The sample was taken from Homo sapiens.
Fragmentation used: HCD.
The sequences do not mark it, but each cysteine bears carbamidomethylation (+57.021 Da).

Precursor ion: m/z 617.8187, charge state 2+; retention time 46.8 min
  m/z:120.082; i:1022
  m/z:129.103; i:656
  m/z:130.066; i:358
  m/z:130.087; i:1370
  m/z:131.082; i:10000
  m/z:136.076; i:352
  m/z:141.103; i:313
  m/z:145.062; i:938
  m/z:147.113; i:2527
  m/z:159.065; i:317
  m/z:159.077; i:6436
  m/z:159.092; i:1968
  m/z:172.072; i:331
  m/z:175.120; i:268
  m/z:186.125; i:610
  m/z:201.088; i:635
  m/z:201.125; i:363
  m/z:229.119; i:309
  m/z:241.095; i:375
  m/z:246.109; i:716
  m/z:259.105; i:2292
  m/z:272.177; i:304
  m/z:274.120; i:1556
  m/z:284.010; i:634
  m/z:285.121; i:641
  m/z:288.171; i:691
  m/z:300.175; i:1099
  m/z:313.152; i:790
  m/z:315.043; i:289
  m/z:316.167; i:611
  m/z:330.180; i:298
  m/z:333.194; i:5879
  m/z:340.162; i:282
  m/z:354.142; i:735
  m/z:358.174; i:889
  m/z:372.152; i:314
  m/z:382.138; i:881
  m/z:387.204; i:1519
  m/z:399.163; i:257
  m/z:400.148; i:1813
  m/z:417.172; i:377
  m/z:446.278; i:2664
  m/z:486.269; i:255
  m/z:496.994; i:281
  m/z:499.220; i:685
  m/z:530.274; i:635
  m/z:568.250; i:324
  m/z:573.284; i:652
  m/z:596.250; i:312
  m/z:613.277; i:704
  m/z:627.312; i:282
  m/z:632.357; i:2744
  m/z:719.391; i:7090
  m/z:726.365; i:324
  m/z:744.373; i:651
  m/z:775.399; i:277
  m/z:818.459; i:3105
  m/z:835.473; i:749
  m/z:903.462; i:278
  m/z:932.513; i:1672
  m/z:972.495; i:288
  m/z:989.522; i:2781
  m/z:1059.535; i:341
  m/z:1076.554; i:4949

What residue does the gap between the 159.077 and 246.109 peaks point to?
That is a gap of 87.032, so it matches serine (S) (residue mass 87.032).

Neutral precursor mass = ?
Result 1233.623 Da; calc: (m/z − 1.00728) × 2.

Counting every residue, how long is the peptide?
Residue count: 11.

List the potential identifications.
SASGNVSWLWK
ID confidence: almost certain
Other contenders: none close

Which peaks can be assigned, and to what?
mz,ion
129.103,y1-H2O
130.087,y1-NH3
131.082,a2
145.062,int(SG)
147.113,y1
159.077,b2
159.092,imm. W
172.072,int(GN)
241.095,int(SGN-H2O)
246.109,b3
259.105,int(SGN)
274.120,int(SW)
285.121,b4-H2O
316.167,y2-NH3
333.194,y2
358.174,int(SGNV)
387.204,int(SWL)
399.163,b5-H2O
400.148,b5-NH3
417.172,b5
446.278,y3
499.220,b6-NH3
573.284,int(SWLW)
632.357,y4
719.391,y5
818.459,y6
972.495,y8-NH3
989.522,y8
1059.535,y9-NH3
1076.554,y9

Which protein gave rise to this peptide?
B-cell antigen receptor complex-associated protein beta chain (CD79B, P40259), residues 69 to 79.

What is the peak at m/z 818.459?
You are looking at y6 at m/z 818.459, which corresponds to the last 6 residues (VSWLWK), charge 1+.

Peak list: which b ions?
b2, b3 and b5.

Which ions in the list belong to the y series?
y1, y2, y3, y4, y5, y6, y8 and y9.